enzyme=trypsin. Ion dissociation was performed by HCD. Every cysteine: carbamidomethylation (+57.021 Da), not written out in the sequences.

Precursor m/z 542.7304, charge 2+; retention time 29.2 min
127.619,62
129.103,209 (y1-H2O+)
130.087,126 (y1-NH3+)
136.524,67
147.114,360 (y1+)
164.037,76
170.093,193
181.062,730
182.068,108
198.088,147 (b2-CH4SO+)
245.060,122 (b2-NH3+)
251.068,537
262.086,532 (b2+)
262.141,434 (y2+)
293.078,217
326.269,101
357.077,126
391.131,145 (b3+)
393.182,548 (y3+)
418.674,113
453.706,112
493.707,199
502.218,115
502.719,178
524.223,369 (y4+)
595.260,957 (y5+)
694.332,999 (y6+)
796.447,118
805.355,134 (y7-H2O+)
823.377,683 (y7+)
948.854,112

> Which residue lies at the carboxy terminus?
Lysine, i.e. K.

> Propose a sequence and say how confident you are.
NM(+15.99)EVAMMDK
Confidence: very high

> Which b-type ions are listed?
b2 and b3.